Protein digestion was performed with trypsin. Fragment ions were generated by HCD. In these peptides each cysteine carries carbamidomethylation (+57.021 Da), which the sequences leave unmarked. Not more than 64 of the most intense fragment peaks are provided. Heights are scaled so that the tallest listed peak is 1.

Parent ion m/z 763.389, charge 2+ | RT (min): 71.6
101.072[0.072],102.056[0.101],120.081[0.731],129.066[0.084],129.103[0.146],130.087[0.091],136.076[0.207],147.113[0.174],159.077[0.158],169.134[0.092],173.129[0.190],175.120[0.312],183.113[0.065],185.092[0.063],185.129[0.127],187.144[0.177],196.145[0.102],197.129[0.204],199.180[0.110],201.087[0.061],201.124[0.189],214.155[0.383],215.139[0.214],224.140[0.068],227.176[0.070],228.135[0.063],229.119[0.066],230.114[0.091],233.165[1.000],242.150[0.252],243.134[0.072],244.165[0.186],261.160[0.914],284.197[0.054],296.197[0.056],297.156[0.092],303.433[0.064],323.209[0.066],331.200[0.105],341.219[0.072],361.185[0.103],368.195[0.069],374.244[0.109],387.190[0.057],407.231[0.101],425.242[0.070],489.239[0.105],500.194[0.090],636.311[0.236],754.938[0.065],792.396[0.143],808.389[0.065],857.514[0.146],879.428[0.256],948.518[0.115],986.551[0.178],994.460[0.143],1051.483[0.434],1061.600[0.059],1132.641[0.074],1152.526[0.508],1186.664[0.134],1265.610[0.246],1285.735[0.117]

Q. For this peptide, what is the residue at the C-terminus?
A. It is arginine (R).

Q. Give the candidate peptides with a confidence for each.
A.
1) FLLTGDSGVFQADR: 99%

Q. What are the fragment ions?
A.
ion	m/z
Imm-Q	101.072
Imm-F	120.081
internal TG	159.077
y1	175.120
internal LT-CO	187.144
internal LT-H2O	197.129
internal LL-CO	199.180
internal LT	215.139
internal LL	227.176
a2	233.165
b2	261.160
y3	361.185
b3	374.244
internal LTGD	387.190
y4	489.239
y5	636.311
y7	792.396
y8	879.428
y9	994.460
y10	1051.483
y11	1152.526
y12	1265.610
Probable co-eluting peptide: QIVTVEGGLSVISPK, charge 2, m/z 763.94; its peaks: y1 147.113, b2 242.150, y2 244.165, y3 331.200, b3 341.219, y9 857.514, y10 986.551, y12 1186.664, y13 1285.735